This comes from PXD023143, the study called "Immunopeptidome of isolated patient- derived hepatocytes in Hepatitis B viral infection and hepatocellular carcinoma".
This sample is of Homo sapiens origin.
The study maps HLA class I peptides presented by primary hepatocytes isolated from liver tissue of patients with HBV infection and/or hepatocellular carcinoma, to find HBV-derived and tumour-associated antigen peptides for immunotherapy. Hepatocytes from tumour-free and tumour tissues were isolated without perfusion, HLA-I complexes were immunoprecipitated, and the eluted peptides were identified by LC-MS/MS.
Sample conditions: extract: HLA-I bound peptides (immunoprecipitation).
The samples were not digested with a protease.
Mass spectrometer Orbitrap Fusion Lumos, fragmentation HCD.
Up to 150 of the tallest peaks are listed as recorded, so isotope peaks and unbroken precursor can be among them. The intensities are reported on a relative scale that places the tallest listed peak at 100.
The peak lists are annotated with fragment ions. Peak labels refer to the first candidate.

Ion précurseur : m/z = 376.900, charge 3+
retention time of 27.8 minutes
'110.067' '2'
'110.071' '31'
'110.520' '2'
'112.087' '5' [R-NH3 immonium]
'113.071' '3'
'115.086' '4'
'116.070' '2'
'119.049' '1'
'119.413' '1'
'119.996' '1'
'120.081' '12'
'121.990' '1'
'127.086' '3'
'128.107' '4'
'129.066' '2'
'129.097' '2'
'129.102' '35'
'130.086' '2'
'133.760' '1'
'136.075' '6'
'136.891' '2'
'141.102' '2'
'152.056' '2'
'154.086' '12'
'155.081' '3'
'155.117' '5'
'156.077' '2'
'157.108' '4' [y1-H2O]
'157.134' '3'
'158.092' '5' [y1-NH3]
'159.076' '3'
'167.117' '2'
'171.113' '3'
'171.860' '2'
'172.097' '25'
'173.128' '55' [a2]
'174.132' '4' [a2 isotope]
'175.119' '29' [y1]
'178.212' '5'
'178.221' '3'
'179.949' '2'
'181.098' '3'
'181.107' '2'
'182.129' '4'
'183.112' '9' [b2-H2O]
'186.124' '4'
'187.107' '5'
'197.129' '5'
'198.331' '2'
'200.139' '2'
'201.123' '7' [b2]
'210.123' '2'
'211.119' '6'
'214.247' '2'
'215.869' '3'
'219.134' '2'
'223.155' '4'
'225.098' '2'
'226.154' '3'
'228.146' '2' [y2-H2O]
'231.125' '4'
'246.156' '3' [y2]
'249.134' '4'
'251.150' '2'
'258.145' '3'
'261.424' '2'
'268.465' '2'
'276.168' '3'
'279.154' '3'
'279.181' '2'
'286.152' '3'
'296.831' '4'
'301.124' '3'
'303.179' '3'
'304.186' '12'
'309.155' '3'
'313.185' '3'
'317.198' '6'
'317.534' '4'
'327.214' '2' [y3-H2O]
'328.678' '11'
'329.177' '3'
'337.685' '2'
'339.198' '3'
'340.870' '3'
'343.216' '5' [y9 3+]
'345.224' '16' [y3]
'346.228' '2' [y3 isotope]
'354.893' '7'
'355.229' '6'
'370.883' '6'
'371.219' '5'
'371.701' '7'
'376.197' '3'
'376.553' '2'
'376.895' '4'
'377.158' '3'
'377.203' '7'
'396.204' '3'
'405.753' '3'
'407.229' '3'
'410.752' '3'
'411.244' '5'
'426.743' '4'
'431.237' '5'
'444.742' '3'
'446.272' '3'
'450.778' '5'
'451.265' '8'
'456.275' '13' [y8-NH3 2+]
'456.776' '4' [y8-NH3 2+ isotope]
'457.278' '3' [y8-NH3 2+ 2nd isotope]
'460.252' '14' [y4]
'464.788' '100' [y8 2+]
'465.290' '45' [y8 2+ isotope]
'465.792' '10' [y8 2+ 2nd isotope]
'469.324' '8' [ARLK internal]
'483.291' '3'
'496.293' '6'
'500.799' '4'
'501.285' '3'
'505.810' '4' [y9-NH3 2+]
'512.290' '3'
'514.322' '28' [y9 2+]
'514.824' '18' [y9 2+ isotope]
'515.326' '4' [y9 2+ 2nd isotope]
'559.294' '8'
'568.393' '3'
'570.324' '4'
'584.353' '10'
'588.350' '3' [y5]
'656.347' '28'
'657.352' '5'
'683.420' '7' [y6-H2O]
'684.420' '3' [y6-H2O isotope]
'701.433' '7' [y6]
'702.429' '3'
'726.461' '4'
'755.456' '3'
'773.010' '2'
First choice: TVARLKDVAR
ID confidence: secure
Mods: none
Theoretical neutral mass: 1127.6775 Da
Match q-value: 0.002
Protein match: E3 ubiquitin-protein ligase HERC2 (HERC2, O95714)